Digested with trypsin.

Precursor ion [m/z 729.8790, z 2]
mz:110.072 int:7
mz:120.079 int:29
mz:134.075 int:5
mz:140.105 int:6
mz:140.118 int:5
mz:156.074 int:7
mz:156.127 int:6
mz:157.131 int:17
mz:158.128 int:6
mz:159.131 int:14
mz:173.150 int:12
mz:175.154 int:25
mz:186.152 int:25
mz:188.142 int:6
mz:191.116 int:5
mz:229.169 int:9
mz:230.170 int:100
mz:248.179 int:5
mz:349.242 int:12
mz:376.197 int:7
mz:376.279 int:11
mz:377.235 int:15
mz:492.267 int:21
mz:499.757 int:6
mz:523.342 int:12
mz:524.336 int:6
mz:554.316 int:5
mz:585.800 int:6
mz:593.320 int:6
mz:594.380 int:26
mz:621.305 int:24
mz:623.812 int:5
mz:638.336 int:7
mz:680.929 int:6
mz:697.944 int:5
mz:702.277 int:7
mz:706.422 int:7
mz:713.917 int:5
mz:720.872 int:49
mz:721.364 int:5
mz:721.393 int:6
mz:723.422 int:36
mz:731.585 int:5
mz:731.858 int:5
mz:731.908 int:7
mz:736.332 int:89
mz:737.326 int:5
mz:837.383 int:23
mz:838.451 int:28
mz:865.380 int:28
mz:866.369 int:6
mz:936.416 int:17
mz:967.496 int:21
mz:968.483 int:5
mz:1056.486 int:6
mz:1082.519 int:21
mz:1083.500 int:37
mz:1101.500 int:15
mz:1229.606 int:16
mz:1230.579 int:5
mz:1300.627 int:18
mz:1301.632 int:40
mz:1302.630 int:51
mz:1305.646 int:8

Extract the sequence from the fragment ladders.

The precursor ion (m/z 729.8790, charge 2+) has a neutral mass of 1457.743 Da.

y series from the C-terminal end, starting value H2O + H+ (19.018):
y1 376.279: +357.261 = K(+229.16)
y2 523.342: +147.063 = F
y3 594.380: +71.038 = A
y4 723.422: +129.042 = E
y5 838.451: +115.029 = D
y6 967.496: +129.045 = E
y7 1082.519: +115.023 = D
Taking the last y ion from MH+ leaves 376.23 = F with the terminal +229.16

b ladder as read from the N-terminus, with a proton (1.007) as the base:
b1 377.235: +376.228 = F with the terminal +229.16
b2 492.267: +115.032 = D
b3 621.305: +129.038 = E
b4 736.332: +115.027 = D
b5 865.380: +129.048 = E
b6 936.416: +71.036 = A
b7 1083.500: +147.084 = F
MH+ - H2O - last b ion: 357.24 = K(+229.16)

The sequence assigned to this spectrum is (+229.16)-FDEDEAFK(+229.16), and its computed mass is 1457.744 Da.

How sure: very high, 99%
Fragment assignments:
imm(F) 120.08
whole tag 230.17
a1 349.24
y1 376.28
b1 377.24
b2 492.27
y2 523.34
a3 593.32
y3 594.38
b3 621.31
parent-H2O 2+ 720.87
parent-NH3 2+ 721.36
y4 723.42
b4 736.33
a5 837.38
y5 838.45
b5 865.38
b6 936.42
y6 967.50
y7 1082.52
b7 1083.50